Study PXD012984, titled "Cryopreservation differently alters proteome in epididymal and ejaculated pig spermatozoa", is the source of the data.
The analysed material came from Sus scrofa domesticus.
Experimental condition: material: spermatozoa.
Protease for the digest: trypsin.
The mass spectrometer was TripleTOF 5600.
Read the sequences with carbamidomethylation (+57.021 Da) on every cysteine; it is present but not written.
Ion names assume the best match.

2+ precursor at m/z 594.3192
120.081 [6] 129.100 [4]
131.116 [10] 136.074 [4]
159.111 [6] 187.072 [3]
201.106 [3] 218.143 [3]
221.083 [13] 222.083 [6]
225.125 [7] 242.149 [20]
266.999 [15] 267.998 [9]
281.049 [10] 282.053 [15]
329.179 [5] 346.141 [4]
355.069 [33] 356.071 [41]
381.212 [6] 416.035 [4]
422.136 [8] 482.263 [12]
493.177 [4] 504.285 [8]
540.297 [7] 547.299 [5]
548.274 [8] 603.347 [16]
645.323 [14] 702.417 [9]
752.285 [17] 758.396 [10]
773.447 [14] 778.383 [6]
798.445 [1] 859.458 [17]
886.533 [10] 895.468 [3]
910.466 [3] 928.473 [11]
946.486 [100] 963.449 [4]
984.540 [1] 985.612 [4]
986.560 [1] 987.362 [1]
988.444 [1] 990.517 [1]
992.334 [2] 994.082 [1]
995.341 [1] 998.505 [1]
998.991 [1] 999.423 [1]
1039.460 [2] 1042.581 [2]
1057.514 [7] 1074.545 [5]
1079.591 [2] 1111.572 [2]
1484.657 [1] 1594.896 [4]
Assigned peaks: [(129.100, "y(1)-H2O"), (136.074, "immonium Y"), (225.125, "b(2)-NH3"), (242.149, "b(2)"), (329.179, "b(3)"), (381.212, "y(3)"), (482.263, "y(4)"), (645.323, "y(5)"), (859.458, "y(7)"), (928.473, "y(8)-H2O"), (946.486, "y(8)"), (1057.514, "y(9)-NH3"), (1074.545, "y(9)")]
Top candidate: LQSTLYTYAK, 99%
Modified residues: none
Monoisotopic mass: 1186.6234 Da
Precursor error: +0.4 ppm
Bond coverage: 6 of 9
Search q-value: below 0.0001